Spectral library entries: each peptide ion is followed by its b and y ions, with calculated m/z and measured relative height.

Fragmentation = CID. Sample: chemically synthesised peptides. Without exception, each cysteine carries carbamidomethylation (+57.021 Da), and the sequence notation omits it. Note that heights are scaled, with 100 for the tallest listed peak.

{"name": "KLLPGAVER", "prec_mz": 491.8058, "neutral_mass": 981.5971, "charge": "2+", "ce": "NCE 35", "mz_array": [175.1190,242.1863,314.6743,355.2704,371.2163,474.2671,531.2885,628.3413,741.4254,808.4927,854.5094], "intensity_array": [2,5,6,25,9,4,4,100,41,3,35], "label": ["y1","b2","y6++","b3","y7++","y4","y5","y6","y7","b8","y8"]}

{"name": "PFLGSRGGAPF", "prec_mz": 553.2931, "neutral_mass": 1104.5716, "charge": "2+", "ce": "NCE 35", "mz_array": [166.0863,245.1284,263.1390,334.1761,358.2125,374.6905,386.7086,415.2340,422.2272,431.2325,448.2191,470.7536,502.2660,504.7667,604.3202,658.3671,691.3522,715.3886,748.3737,772.4100,843.4471,861.4577,940.4999,1008.5261], "intensity_array": [8,43,60,3,19,15,7,4,15,3,3,45,2,7,3,7,12,2,72,6,100,90,7,11], "label": ["y1","b2","y2","y3","b3","y8++","b8++","b4","b9++","y9++","y5","b10++","b5","y10++","y6","b6","y7","b7","y8","b8","b9","y9","b10","y10"]}

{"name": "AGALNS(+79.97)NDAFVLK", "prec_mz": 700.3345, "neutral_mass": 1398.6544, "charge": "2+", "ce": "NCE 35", "mz_array": [200.1030,260.1969,313.1870,346.7025,359.2653,403.7240,427.2299,487.2231,506.3337,544.2446,577.3708,594.2283,600.7867,636.3052,664.8159,692.3978,708.2712,806.4407,823.2982,894.3353,973.4390,1041.4037,1087.4819,1140.4722,1200.5660,1253.5562,1271.6031,1328.6246], "intensity_array": [3,34,13,5,33,6,12,7,29,10,25,23,68,57,26,100,4,23,9,9,24,9,33,12,6,18,8,1], "label": ["b3","y2","b4","y6++","y3","y7++","b5","y8++","y4","y9++","y5","b6","y10++","y11++","y12++","y6","b7","y7","b8","b9","y8","b10","y9","b11","y10","b12","y11","y12"]}

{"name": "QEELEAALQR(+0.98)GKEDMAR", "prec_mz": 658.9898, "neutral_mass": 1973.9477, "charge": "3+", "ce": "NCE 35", "mz_array": [258.1085,377.1966,403.6949,482.2375,492.2235,546.2667,602.8088,621.2661,629.2777,638.3273,673.8459,738.3672,794.9092,806.3825,859.4305,923.9518], "intensity_array": [1,5,6,5,2,7,15,3,2,100,35,22,12,7,18,1], "label": ["b2","y3","y7++","y8++","y4","y9++","y10++","y5","b5","y11++","y12++","y13++","y14++","y7","y15++","y16++"]}